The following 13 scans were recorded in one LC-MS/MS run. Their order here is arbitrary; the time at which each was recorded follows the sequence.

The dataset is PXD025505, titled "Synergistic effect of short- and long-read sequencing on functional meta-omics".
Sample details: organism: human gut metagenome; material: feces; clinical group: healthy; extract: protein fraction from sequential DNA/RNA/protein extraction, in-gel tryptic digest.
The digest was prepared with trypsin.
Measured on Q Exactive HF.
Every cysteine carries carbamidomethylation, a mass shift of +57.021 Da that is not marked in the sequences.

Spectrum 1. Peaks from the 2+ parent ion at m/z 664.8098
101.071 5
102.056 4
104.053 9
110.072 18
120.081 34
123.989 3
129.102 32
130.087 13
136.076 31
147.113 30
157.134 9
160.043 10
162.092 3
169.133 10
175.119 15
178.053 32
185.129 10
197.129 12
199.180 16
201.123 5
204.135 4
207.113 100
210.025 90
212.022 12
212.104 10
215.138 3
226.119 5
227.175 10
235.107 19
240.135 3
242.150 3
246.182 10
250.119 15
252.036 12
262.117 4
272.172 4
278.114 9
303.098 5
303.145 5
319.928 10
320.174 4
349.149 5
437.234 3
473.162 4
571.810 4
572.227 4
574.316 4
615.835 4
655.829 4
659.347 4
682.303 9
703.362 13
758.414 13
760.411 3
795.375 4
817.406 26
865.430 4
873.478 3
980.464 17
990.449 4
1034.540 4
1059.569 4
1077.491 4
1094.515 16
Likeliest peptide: SFNYNENDVVK (prob. 99%)
Interpreted peaks:
| m/z | ion |
|---|---|
| 102.056 | immonium E |
| 120.081 | immonium F |
| 129.102 | y(1)-H2O |
| 130.087 | y(1)-NH3 |
| 136.076 | immonium Y |
| 147.113 | y(1) |
| 207.113 | a(2) |
| 235.107 | b(2) |
| 246.182 | y(2) |
| 250.119 | NY-CO internal |
| 262.117 | FN internal |
| 278.114 | NY internal |
| 349.149 | b(3) |
| 473.162 | NEND internal |
| 574.316 | y(5) |
| 703.362 | y(6) |
| 817.406 | y(7) |
| 980.464 | y(8) |
| 1077.491 | y(9)-NH3 |
| 1094.515 | y(9) |
RT (min): 41.3

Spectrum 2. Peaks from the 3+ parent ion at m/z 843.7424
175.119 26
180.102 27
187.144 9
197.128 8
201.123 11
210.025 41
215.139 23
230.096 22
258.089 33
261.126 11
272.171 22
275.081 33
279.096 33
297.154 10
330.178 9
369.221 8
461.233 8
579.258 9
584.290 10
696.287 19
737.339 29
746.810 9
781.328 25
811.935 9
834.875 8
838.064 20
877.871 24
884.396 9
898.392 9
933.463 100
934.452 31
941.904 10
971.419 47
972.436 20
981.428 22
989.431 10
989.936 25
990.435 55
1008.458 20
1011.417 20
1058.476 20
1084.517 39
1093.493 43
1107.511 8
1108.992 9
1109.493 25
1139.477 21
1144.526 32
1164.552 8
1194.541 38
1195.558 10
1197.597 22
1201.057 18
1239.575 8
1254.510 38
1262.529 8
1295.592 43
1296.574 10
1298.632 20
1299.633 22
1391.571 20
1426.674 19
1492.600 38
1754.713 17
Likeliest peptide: KLATTFIYVTHDQTEAMTMGDR (prob. 99%)
Interpreted peaks:
| m/z | ion |
|---|---|
| 175.119 | y(1) |
| 579.258 | y(5) |
| 696.287 | y(12)²⁺ |
| 746.810 | y(13)²⁺ |
| 781.328 | y(7) |
| 838.064 | precursor-NH3³⁺ |
| 877.871 | y(15)²⁺ |
| 1011.417 | y(9) |
| 1058.476 | y(18)²⁺ |
| 1108.992 | y(19)²⁺ |
| 1139.477 | y(10) |
| 1144.526 | y(20)²⁺ |
| 1201.057 | y(21)²⁺ |
| 1254.510 | y(11) |
| 1391.571 | y(12) |
| 1492.600 | y(13) |
| 1754.713 | y(15) |
RT (min): 60.8

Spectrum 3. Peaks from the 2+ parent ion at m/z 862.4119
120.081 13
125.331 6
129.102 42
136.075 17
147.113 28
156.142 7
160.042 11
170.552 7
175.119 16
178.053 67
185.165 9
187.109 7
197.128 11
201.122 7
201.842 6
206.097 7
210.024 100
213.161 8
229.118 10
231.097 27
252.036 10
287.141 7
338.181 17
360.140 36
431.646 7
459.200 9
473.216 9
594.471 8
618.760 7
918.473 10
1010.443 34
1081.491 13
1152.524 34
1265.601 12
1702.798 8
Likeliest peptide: TEEVIAAGSANVEDYR (prob. 99%)
Interpreted peaks:
| m/z | ion |
|---|---|
| 136.075 | immonium Y |
| 175.119 | y(1) |
| 231.097 | b(2) |
| 338.181 | y(2) |
| 360.140 | b(3) |
| 459.200 | b(4) |
| 1010.443 | y(9) |
| 1081.491 | y(10) |
| 1152.524 | y(11) |
| 1265.601 | y(12) |
RT (min): 50.7

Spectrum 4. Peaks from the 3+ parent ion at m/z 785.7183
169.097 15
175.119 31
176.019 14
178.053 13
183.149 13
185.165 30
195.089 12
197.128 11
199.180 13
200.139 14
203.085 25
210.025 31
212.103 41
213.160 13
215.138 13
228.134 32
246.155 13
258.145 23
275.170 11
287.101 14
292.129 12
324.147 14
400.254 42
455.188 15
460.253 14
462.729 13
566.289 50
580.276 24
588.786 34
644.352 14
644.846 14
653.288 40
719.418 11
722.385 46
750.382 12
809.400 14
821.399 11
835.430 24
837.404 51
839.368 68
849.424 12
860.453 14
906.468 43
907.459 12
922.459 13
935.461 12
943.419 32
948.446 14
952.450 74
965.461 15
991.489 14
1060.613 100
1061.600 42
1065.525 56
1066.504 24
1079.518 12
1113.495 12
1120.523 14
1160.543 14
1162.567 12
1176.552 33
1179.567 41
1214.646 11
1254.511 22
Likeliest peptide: DGTEIHWIINPNQDGVYQQK (prob. 99%)
Interpreted peaks:
| m/z | ion |
|---|---|
| 258.145 | y(2)-NH3 |
| 275.170 | y(2) |
| 455.188 | PNQD internal |
| 566.289 | y(4) |
| 580.276 | y(10)-NH3²⁺ |
| 588.786 | y(10)²⁺ |
| 653.288 | b(6) |
| 722.385 | y(6) |
| 750.382 | y(13)-NH3²⁺ |
| 837.404 | y(7) |
| 839.368 | b(7) |
| 948.446 | y(8)-NH3 |
| 952.450 | b(8) |
| 965.461 | y(8) |
| 1065.525 | b(9) |
| 1079.518 | y(9) |
| 1162.567 | b(10)-NH3 |
| 1176.552 | y(10) |
| 1179.567 | b(10) |
RT (min): 70.8

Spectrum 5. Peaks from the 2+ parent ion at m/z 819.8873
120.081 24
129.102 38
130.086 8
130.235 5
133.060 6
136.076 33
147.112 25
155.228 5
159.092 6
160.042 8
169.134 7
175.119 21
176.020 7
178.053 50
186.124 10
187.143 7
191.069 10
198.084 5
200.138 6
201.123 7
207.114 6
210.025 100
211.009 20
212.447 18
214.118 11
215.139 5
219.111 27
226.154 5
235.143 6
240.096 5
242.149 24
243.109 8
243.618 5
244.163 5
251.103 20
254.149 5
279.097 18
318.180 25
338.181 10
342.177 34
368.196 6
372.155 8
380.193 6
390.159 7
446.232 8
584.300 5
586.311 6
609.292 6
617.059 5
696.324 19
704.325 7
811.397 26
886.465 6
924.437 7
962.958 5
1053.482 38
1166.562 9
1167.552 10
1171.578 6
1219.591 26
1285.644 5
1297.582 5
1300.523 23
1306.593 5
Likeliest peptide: VNQMIEDISYNNAK (prob. 90%)
Interpreted peaks:
| m/z | ion |
|---|---|
| 129.102 | y(1)-H2O |
| 130.086 | y(1)-NH3 |
| 136.076 | immonium Y |
| 147.112 | y(1) |
| 186.124 | a(2) |
| 200.138 | y(2)-H2O |
| 201.123 | y(2)-NH3 |
| 214.118 | b(2) |
| 342.177 | b(3) |
| 446.232 | y(4) |
| 609.292 | y(5) |
| 696.324 | y(6) |
| 704.325 | y(12)-H2O²⁺ |
| 924.437 | y(8) |
| 1053.482 | y(9) |
| 1166.562 | y(10) |
RT (min): 51.9

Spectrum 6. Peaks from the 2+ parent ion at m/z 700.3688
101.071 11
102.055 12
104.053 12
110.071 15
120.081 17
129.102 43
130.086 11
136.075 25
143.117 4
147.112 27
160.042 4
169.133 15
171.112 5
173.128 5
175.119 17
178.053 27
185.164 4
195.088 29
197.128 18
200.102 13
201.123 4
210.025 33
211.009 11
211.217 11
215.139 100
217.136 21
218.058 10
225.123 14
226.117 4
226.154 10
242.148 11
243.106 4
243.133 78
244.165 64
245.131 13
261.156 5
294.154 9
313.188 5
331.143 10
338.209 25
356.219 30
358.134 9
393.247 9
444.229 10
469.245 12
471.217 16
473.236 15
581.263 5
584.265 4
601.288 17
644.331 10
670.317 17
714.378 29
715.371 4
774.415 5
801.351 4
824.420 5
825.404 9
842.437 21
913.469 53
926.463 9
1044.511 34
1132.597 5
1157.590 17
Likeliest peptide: EILMAQIQNDPK (prob. 99%)
Interpreted peaks:
| m/z | ion |
|---|---|
| 101.071 | immonium Q |
| 102.055 | a(1) |
| 104.053 | immonium M |
| 129.102 | y(1)-H2O |
| 130.086 | y(1)-NH3 |
| 147.112 | y(1) |
| 200.102 | AQ internal |
| 215.139 | a(2) |
| 217.136 | LM-CO internal |
| 225.123 | b(2)-H2O |
| 226.154 | y(2)-H2O |
| 242.148 | QI internal |
| 243.106 | QN internal |
| 243.133 | b(2) |
| 244.165 | y(2) |
| 245.131 | LM internal |
| 313.188 | AQI internal |
| 331.143 | MAQ internal |
| 338.209 | b(3)-H2O |
| 356.219 | b(3) |
| 358.134 | QND internal |
| 444.229 | LMAQ internal |
| 469.245 | b(4)-H2O |
| 471.217 | IQND internal |
| 473.236 | y(4) |
| 584.265 | y(5)-NH3 |
| 601.288 | y(5) |
| 714.378 | y(6) |
| 824.420 | y(7)-H2O |
| 825.404 | y(7)-NH3 |
| 842.437 | y(7) |
| 913.469 | y(8) |
| 1044.511 | y(9) |
| 1157.590 | y(10) |
RT (min): 50.9

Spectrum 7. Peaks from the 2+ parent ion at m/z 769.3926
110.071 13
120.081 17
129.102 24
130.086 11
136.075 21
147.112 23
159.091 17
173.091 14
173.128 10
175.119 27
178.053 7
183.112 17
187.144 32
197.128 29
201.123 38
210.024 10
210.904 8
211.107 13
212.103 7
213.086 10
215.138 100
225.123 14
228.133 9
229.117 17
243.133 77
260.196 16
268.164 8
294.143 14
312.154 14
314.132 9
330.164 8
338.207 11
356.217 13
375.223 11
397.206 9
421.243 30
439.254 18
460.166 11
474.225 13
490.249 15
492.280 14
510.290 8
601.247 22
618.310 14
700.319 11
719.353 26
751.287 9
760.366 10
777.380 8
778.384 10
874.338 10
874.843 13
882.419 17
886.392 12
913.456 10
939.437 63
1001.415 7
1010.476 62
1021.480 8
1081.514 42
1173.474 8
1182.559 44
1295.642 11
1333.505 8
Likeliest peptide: ELLTAAGYTQDDIK (prob. 99%)
Interpreted peaks:
| m/z | ion |
|---|---|
| 129.102 | y(1)-H2O |
| 130.086 | y(1)-NH3 |
| 136.075 | immonium Y |
| 147.112 | y(1) |
| 173.091 | TA internal |
| 215.138 | a(2) |
| 225.123 | b(2)-H2O |
| 243.133 | b(2) |
| 260.196 | y(2) |
| 338.207 | b(3)-H2O |
| 356.217 | b(3) |
| 375.223 | y(3) |
| 439.254 | b(4)-H2O |
| 460.166 | TQDD internal |
| 490.249 | y(4) |
| 510.290 | b(5)-H2O |
| 618.310 | y(5) |
| 719.353 | y(6) |
| 882.419 | y(7) |
| 939.437 | y(8) |
| 1010.476 | y(9) |
| 1081.514 | y(10) |
| 1182.559 | y(11) |
| 1295.642 | y(12) |
Looks chimeric with: EVTINPDTTCGNDWVCEHR/3 at m/z 768.33, with y(1) 175.119, b(2) 229.117, b(3) 330.164, y(4) 601.247, y(5) 700.319, y(6) 886.392
RT (min): 55.4

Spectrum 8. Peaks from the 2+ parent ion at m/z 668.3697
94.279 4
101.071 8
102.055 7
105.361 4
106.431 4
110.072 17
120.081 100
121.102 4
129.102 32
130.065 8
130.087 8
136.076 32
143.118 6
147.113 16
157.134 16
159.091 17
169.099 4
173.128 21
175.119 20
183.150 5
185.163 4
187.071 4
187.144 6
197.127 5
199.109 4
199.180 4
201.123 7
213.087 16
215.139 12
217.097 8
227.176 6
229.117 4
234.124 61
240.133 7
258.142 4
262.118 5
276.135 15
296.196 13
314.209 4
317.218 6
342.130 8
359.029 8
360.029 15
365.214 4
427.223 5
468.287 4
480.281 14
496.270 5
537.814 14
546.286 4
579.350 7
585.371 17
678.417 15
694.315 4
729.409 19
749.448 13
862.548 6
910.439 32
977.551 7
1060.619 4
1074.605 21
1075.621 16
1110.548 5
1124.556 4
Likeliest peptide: NFPDLAVVYGLK (prob. 99%)
Interpreted peaks:
| m/z | ion |
|---|---|
| 120.081 | immonium F |
| 129.102 | y(1)-H2O |
| 130.087 | y(1)-NH3 |
| 136.076 | immonium Y |
| 147.113 | y(1) |
| 201.123 | DL-CO internal |
| 213.087 | PD internal |
| 229.117 | DL internal |
| 234.124 | a(2) |
| 262.118 | b(2) |
| 317.218 | y(3) |
| 480.281 | y(4) |
| 537.814 | y(10)²⁺ |
| 579.350 | y(5) |
| 678.417 | y(6) |
| 749.448 | y(7) |
| 862.548 | y(8) |
RT (min): 85.9

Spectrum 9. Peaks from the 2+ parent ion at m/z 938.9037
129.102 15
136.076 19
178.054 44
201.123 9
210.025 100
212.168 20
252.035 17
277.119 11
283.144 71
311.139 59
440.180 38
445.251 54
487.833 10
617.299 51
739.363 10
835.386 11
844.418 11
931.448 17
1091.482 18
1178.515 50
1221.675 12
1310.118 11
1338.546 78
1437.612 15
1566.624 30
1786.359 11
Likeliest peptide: YFEVCSCSNLGDAQAR (prob. 99%)
Interpreted peaks:
| m/z | ion |
|---|---|
| 136.076 | immonium Y |
| 277.119 | FE internal |
| 283.144 | a(2) |
| 311.139 | b(2) |
| 440.180 | b(3) |
| 445.251 | y(4) |
| 617.299 | y(6) |
| 844.418 | y(8) |
| 931.448 | y(9) |
| 1091.482 | y(10) |
| 1178.515 | y(11) |
| 1338.546 | y(12) |
| 1437.612 | y(13) |
RT (min): 51.8

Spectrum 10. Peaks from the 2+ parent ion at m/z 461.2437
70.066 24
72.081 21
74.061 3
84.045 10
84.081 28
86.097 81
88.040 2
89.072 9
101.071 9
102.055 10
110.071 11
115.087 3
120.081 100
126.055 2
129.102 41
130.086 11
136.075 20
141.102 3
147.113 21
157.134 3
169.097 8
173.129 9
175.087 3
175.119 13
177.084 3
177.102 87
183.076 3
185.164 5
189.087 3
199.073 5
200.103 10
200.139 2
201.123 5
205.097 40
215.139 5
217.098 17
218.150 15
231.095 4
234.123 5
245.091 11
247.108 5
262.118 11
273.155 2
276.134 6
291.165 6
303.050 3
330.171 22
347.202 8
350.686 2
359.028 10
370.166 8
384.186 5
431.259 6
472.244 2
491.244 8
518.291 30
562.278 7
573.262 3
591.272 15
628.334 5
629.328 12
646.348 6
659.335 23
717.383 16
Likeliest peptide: GFAQSGGVAK (prob. 99%)
Interpreted peaks:
| m/z | ion |
|---|---|
| 72.081 | immonium V |
| 84.045 | immonium Q-NH3 |
| 84.081 | immonium K-NH3 |
| 101.071 | immonium Q |
| 120.081 | immonium F |
| 129.102 | y(1)-H2O |
| 130.086 | y(1)-NH3 |
| 147.113 | y(1) |
| 177.102 | a(2) |
| 200.103 | AQ internal |
| 200.139 | y(2)-H2O |
| 201.123 | y(2)-NH3 |
| 205.097 | b(2) |
| 218.150 | y(2) |
| 276.134 | b(3) |
| 350.686 | y(8)-NH3²⁺ |
| 431.259 | y(5) |
| 518.291 | y(6) |
| 628.334 | y(7)-H2O |
| 629.328 | y(7)-NH3 |
| 646.348 | y(7) |
| 717.383 | y(8) |
RT (min): 18.6

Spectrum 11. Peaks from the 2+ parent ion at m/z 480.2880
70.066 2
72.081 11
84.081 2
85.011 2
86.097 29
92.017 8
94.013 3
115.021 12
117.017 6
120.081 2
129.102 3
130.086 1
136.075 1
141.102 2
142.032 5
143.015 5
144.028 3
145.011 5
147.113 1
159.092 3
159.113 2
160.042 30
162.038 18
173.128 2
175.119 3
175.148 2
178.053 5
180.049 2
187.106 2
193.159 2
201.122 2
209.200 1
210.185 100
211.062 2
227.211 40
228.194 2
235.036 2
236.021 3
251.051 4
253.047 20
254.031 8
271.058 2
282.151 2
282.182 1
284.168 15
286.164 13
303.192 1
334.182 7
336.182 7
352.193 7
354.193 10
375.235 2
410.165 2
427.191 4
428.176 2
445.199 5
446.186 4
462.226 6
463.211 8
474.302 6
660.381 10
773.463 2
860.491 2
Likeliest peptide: VSIWVTVR (prob. 99%)
Interpreted peaks:
| m/z | ion |
|---|---|
| 72.081 | immonium V |
| 86.097 | immonium L/I |
| 159.092 | immonium W |
| 159.113 | a(2) |
| 175.119 | y(1) |
| 187.106 | b(2) |
| 282.182 | b(3)-H2O |
| 375.235 | y(3) |
| 474.302 | y(4) |
| 660.381 | y(5) |
| 773.463 | y(6) |
| 860.491 | y(7) |
RT (min): 60.0

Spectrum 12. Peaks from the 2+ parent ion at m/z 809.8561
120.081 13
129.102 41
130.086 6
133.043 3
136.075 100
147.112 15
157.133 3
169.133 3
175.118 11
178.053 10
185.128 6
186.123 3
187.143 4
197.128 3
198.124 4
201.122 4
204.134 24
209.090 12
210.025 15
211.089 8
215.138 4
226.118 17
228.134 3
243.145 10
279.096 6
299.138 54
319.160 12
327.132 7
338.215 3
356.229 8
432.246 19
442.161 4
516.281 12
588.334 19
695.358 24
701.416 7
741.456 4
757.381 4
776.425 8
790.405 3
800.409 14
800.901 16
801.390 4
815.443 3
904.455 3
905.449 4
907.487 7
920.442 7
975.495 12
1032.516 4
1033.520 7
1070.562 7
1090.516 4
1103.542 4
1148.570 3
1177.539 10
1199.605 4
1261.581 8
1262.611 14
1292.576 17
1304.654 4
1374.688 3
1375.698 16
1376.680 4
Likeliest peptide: YYDSDCNLGVLDGK (prob. 99%)
Interpreted peaks:
| m/z | ion |
|---|---|
| 129.102 | y(1)-H2O |
| 130.086 | y(1)-NH3 |
| 133.043 | immonium C(cam) |
| 136.075 | immonium Y |
| 147.112 | y(1) |
| 186.123 | y(2)-H2O |
| 204.134 | y(2) |
| 228.134 | NL internal |
| 279.096 | YD internal |
| 299.138 | a(2) |
| 319.160 | y(3) |
| 327.132 | b(2) |
| 432.246 | y(4) |
| 442.161 | b(3) |
| 588.334 | y(6) |
| 701.416 | y(7) |
| 975.495 | y(9) |
| 1090.516 | y(10) |
| 1177.539 | y(11) |
| 1292.576 | y(12) |
RT (min): 56.4

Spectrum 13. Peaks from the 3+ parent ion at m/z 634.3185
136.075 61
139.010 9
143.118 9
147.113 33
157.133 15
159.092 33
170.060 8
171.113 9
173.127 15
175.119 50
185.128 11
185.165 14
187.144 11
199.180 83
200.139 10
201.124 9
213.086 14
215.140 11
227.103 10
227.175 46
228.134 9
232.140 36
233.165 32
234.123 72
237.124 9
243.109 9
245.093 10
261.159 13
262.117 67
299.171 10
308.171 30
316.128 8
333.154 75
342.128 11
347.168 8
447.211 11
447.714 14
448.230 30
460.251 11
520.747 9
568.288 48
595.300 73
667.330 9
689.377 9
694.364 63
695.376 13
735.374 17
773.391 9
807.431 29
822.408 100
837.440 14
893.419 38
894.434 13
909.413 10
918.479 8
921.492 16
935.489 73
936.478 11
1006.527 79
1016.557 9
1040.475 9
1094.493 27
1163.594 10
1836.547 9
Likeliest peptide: HGIPYPDEANLVFLCR (prob. 99%)
Interpreted peaks:
| m/z | ion |
|---|---|
| 136.075 | immonium Y |
| 175.119 | y(1) |
| 299.171 | ANL internal |
| 308.171 | b(3) |
| 342.128 | PDE internal |
| 448.230 | y(3) |
| 568.288 | b(5) |
| 595.300 | y(4) |
| 667.330 | y(11)²⁺ |
| 694.364 | y(5) |
| 909.413 | b(8) |
| 921.492 | y(7) |
| 1094.493 | b(10) |
RT (min): 74.5